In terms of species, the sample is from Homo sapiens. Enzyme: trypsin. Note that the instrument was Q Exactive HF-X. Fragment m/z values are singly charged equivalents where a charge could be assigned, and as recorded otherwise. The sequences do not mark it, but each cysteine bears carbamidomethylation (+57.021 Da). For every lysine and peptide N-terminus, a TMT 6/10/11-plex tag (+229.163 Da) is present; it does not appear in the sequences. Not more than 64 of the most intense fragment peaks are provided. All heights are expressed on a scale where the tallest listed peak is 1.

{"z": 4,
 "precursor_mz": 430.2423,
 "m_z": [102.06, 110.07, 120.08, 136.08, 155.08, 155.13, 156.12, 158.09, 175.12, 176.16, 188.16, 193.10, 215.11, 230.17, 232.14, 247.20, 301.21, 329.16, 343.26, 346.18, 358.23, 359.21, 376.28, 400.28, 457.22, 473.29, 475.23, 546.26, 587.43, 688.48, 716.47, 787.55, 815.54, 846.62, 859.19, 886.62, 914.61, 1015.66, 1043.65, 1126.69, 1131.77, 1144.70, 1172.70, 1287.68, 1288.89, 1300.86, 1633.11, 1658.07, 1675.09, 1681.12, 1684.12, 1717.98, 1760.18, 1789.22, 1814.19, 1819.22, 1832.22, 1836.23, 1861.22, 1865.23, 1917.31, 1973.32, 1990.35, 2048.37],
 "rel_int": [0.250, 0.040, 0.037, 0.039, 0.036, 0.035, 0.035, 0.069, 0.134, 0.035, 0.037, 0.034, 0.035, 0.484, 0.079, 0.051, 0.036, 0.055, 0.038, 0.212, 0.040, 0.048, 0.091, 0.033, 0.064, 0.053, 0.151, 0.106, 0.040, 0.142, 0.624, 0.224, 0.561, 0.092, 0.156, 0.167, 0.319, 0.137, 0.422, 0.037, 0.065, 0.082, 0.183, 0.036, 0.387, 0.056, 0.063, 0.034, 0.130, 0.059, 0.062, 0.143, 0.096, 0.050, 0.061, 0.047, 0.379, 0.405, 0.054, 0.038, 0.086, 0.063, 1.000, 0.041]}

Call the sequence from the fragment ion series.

Neutral precursor mass: 1716.940 Da, from m/z 430.2423 at charge 4+.

y fragments, read from the C-terminus, starting with one water and one proton (19.018):
y1 175.12: +156.10 = R
y2 232.14: +57.02 = G
y3 346.18: +114.04 = N
y4 475.23: +129.05 = E
y5 546.26: +71.03 = A
What remains between the final y ion and the whole peptide (MH+)? 1171.69 = unidentified residues

b ions, from the N-terminus, starting at a proton (1.007):
b1 587.43: +586.42 = K(+229.16) with the terminal +229.16
b2 716.47: +129.04 = E
b3 815.54: +99.07 = V
b4 914.61: +99.07 = V
b5 1043.65: +129.04 = E
b6 1172.70: +129.05 = E

The peptide assignment is KEVVEEAENGR, for which the calculated mass is 1716.941 Da.

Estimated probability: 99%
Matched peaks:
  175.12 y(1)
  232.14 y(2)
  346.18 y(3)
  475.23 y(4)
  546.26 y(5)
  587.43 b(1)
  716.47 b(2)
  815.54 b(3)
  914.61 b(4)
  1043.65 b(5)
  1172.70 b(6)
  158.09 y(1)-17
  215.11 y(2)-17
  329.16 y(3)-17
  457.22 y(4)-18
  688.48 a(2)
  787.55 a(3)
  886.62 a(4)
  1015.66 a(5)
  1144.70 a(6)
  102.06 imm(E)
  230.17 cleaved tag